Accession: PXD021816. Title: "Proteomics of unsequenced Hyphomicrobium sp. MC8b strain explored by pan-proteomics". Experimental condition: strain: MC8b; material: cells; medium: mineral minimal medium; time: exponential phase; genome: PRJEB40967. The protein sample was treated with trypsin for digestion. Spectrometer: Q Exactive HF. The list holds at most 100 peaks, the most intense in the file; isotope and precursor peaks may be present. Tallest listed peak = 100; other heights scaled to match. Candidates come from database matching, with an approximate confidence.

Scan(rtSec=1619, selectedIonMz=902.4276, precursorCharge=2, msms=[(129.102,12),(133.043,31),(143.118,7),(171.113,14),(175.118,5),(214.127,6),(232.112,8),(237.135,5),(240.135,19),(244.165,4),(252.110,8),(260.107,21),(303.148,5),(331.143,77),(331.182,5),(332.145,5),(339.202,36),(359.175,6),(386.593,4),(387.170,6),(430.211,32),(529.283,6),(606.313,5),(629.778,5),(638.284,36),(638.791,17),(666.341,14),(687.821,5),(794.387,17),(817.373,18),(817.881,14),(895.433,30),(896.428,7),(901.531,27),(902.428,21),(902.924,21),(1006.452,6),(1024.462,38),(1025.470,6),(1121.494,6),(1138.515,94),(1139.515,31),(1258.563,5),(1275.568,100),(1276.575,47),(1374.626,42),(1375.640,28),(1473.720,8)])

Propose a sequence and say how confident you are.
AVC(cam)VVHNETSTGC(cam)LTR
Est. probability: 99%

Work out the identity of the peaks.
175.12 (y1), 606.31 (y5), 794.39 (y7), 895.43 (y8), 1024.46 (y9), 1138.52 (y10), 1275.57 (y11), 638.28 (y11 2+), 1374.63 (y12), 687.82 (y12 2+), 1473.72 (y13), 817.37 (y14 2+), 171.11 (b2), 331.14 (b3), 430.21 (b4), 529.28 (b5), 666.34 (b6), 1006.45 (y9-H2O), 1121.49 (y10-NH3), 1258.56 (y11-NH3), 629.78 (y11-NH3 2+), 143.12 (a2), 303.15 (a3), 902.43 (parent 2+), 232.11 (int(VC(cam)-CO)), 237.14 (int(VH)), 252.11 (int(HN)), 260.11 (int(VC(cam))), 359.18 (int(VC(cam)V)), 133.04 (Imm-C(cam)), 332.15 (b3 isotope), 638.79 (y11 2+ isotope), 817.88 (y14 2+ isotope), 902.92 (parent 2+ isotope), 1025.47 (y9 isotope), 1139.52 (y10 isotope), 1276.58 (y11 isotope), 1375.64 (y12 isotope)

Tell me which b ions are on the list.
b2, b3, b4, b5 and b6.

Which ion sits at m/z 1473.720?
Ion y13 is the peak at m/z 1473.720: the last 13 residues (VVHNETSTGCLTR), charge 1+.

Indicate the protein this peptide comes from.
Serine--glyoxylate aminotransferase (SAMN04488557_2637, A0A1I7NM13, Hyphomicrobium facile), residues 140 to 155; it is shared, with other genes numbering 1.

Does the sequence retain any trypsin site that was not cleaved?
The peptide contains none.